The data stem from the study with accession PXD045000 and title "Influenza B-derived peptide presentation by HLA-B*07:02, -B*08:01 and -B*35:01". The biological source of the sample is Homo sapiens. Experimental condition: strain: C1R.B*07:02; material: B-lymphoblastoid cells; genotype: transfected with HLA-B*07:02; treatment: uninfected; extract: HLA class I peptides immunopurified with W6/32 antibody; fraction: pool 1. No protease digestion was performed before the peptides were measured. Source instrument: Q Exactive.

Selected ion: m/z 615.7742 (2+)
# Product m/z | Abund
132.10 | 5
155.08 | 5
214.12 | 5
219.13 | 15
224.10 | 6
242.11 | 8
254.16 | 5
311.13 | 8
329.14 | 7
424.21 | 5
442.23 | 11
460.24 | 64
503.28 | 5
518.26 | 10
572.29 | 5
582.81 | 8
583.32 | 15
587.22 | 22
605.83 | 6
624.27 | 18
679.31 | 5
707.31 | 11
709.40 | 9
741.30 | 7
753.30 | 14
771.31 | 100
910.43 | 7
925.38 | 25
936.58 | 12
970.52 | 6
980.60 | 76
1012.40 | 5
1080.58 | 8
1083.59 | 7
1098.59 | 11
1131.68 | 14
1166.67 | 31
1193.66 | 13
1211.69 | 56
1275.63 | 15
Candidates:
#1 SPHSSGAM[Oxidation]PGSSL (good, 90%)
Calculated mass: 1229.5347 Da; Intensity explained: 43%; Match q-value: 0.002; Protein match: Protein FAM193B (FAM193B, Q96PV7); Species: Homo sapiens; Precursor neutral mass: 1229.534 Da; Residues the ladder does not order: S1-A7, P9-G10
Fragment assignments: 132.10 [y1]; 219.13 [y2]; 460.24 [y5]; 624.27 [b7]; 771.31 [b8]; 925.38 [b10]; 1012.40 [b11]; 442.23 [y5-H2O]; 707.31 [b8-CH4SO]; 753.30 [b8-H2O]; 224.10 [int(PGS-H2O)]; 242.11 [int(PGS)]; 329.14 [int(PGSS)]